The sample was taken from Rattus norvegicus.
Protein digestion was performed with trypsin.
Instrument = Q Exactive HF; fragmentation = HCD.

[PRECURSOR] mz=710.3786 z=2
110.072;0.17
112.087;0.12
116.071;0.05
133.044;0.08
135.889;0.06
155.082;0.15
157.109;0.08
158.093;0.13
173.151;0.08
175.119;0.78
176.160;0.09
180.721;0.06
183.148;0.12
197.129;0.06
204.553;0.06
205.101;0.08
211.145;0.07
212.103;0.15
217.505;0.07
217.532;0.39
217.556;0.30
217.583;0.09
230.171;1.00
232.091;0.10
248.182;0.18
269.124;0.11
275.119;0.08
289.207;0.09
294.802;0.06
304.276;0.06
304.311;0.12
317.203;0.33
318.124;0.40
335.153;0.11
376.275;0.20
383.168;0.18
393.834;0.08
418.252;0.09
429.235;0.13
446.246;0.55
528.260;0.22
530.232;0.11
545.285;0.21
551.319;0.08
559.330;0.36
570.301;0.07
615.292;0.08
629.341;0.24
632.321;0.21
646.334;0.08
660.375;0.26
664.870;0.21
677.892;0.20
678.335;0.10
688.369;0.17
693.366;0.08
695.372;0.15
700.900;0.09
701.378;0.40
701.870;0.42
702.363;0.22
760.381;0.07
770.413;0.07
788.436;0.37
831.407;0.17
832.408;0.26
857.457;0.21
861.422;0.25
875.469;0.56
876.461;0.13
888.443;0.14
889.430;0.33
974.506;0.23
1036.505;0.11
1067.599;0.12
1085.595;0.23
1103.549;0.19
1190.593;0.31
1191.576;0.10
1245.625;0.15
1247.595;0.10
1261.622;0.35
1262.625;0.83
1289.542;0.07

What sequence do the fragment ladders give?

Neutral mass 1418.743 Da (precursor m/z 710.3786, 2+).

y series from the C-terminal end, starting value H2O + H+ (19.018):
y1 175.119: +156.101 = R
y2 335.153: +160.034 = C(+57.02)
y4 545.285: +210.132 = a gap that may be L/I + P (this step gives no order)
y5 632.321: +87.036 = S
y6 760.381: +128.060 = Q
y7 861.422: +101.041 = T
y8 974.506: +113.084 = L/I
y9 1103.549: +129.043 = E
Remainder from the last y ion to MH+: 316.20 = S with the terminal +229.16

b ladder from the N-terminus, baseline proton = 1.007:
b1 317.203: +316.196 = S with the terminal +229.16
b2 446.246: +129.043 = E
b3 559.330: +113.084 = L/I
b4 660.375: +101.045 = T
b5 788.436: +128.061 = Q
b6 875.469: +87.033 = S
b8 1085.595: +210.126 = a gap that may be L/I + P (this step gives no order)
b9 1245.625: +160.030 = C(+57.02)
MH+ less water exceeds the last b ion by 156.11, corresponding to R

Putting the steps together: [+229.1629]-SELTQS<210.126>C[+57.0215]R. This is not a full sequence. Each L may be isoleucine.

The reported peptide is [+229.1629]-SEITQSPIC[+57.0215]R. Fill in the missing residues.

210.126 = PI (calculated 210.137)
Its calculated mass is 1418.739 Da, and the precursor gives 1418.743.

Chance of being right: 99%
Labelled peaks: 112.087: immonium R-NH3, 133.044: immonium C(cam), 157.109: y1-H2O+, 158.093: y1-NH3+, 175.119: y1+, 183.148: internal-PI-CO, 211.145: internal-PI, 230.171: tag ion, 289.207: a1+, 317.203: b1+, 318.124: y2-NH3+, 335.153: y2+, 418.252: a2+, 446.246: b2+, 528.260: y4-NH3+, 545.285: y4+, 559.330: b3+, 615.292: y5-NH3+, 632.321: y5+, 660.375: b4+, 701.378: precursor-H2O++, 701.870: precursor-NH3++, 760.381: y6+, 770.413: b5-H2O+, 788.436: b5+, 857.457: b6-H2O+, 861.422: y7+, 875.469: b6+, 974.506: y8+, 1067.599: b8-H2O+, 1085.595: b8+, 1103.549: y9+, 1245.625: b9+